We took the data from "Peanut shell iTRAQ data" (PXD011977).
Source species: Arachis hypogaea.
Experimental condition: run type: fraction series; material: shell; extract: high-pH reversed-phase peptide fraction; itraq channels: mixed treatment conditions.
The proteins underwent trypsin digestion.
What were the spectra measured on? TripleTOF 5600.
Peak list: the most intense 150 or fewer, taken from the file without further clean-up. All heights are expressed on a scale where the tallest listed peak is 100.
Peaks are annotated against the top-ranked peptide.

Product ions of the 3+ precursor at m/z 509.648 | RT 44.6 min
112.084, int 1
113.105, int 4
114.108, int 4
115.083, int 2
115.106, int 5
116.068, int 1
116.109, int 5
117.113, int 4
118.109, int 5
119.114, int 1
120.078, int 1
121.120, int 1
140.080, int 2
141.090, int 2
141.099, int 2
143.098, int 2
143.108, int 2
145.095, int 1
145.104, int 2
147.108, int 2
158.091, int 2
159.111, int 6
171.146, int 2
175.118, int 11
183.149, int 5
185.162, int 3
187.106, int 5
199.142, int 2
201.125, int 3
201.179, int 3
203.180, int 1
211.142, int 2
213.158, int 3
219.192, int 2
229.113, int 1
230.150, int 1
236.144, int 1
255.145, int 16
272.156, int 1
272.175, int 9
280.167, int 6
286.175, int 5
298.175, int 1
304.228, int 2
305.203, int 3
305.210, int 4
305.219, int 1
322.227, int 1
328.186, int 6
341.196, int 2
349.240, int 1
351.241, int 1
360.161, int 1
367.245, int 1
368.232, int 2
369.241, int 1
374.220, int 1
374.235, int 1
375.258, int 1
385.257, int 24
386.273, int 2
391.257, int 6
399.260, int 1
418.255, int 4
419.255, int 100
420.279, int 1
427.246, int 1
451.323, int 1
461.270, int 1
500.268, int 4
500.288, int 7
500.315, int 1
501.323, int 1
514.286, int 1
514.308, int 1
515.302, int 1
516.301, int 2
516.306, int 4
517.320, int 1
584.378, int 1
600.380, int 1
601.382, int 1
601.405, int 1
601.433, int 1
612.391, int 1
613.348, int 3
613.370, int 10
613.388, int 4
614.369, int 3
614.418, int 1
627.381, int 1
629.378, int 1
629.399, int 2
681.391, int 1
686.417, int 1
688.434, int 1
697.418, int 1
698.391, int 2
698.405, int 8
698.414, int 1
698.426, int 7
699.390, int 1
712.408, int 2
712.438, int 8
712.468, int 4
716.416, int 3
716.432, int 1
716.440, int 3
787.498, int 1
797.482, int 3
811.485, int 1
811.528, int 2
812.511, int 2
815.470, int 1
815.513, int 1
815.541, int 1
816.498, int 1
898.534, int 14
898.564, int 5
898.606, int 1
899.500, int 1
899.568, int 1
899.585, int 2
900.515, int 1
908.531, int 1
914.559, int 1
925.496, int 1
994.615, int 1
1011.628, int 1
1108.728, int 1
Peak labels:
175.118	y1 +R
272.175	y2 +P
385.257	y3 +I
500.288	y4 +D
613.370	y5 +L
712.438	y6 +V
898.534	y8 +SV
1011.628	y9 +L
419.255	b1 +(itraq8)-N
516.306	b2 +P
629.399	b3 +L
716.416	b4 +S
914.559	b6 +VV
158.091	y1-NH3
255.145	y2-NH3
367.245	y3-H2O
368.232	y3-NH3
994.615	y9-NH3
698.405	b4-H2O
797.482	b5-H2O
391.257	a1
601.405	a3
688.434	a4
187.106	internal-SV
201.125	internal-LS
280.167	internal-PLS-H2O
286.175	internal-SVV
298.175	internal-PLS
328.186	internal-VLD
399.260	internal-LSVV
113.105	tag reporter
114.108	tag reporter
115.106	tag reporter
116.109	tag reporter
117.113	tag reporter
118.109	tag reporter
119.114	tag reporter
121.120	tag reporter
614.369	y5 M+1
Assignment: (itraq8)-NPLSVVLDIPR
Confidence: 0.99
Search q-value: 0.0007
Observed mass: 1525.922 Da
Order not fixed by the main ion series: none